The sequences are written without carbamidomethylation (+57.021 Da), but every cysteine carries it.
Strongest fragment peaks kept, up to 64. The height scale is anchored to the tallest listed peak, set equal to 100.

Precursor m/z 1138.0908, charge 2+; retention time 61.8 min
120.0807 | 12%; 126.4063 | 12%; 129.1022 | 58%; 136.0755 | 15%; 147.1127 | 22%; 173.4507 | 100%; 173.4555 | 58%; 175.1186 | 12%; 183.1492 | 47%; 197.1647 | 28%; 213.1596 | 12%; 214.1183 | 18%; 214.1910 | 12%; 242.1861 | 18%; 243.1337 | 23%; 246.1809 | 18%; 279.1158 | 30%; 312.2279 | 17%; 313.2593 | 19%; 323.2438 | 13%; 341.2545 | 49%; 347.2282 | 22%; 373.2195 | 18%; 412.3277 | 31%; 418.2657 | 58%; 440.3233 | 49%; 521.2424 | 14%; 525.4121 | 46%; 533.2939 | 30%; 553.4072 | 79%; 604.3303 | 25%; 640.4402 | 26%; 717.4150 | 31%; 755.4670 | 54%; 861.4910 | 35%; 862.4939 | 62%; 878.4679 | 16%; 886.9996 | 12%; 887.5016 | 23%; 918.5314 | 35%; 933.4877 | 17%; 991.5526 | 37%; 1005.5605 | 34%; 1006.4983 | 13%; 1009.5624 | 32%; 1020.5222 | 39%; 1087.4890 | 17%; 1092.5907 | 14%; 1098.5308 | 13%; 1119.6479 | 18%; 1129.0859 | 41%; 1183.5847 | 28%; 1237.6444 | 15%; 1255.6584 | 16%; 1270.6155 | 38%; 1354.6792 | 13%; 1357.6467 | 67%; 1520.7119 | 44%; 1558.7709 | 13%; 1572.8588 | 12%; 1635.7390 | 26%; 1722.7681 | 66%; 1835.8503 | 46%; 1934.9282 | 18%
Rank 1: KIVVLSDYSSYSTDLADATVK
Confidence: 0.99
Modified residues: none; Calculated monoisotopic mass: 2274.1631 Da; Source protein: Amino acid ABC transporter, amino acid-binding protein LivJ/LivK-like (SMUL_0463, A0AA86AJS0); Location: 183-203; Stretches of unproven order: K1-I2, T13-D14
Interpreted peaks: 129.1022: y1-H2O, 136.0755: imm Y, 147.1127: y1, 213.1596: int. IV, 214.1910: a2, 242.1861: b2, 246.1809: y2, 312.2279: int. IVV, 313.2593: a3, 323.2438: b3-H2O, 341.2545: b3, 347.2282: y3, 412.3277: a4, 418.2657: y4, 440.3233: b4, 525.4121: a5, 533.2939: y5, 553.4072: b5, 604.3303: y6, 640.4402: b6, 717.4150: y7, 755.4670: b7, 918.5314: b8, 933.4877: y9, 1005.5605: b9, 1006.4983: b19-H2O^2, 1020.5222: y10, 1092.5907: b10, 1129.0859: p-H2O^2, 1183.5847: y11, 1237.6444: b11-H2O, 1255.6584: b11, 1270.6155: y12, 1357.6467: y13, 1520.7119: y14, 1558.7709: b14, 1635.7390: y15, 1722.7681: y16, 1835.8503: y17, 1934.9282: y18

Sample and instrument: Species listed for the study: Sulfurospirillum multivorans and Sulfurospirillum cavolei NBRC 109482. The sample: material: cells; extract: crude extract, short SDS gel cleanup. Digestion was done with trypsin. Recorded with HCD fragmentation (instrument: Orbitrap Fusion).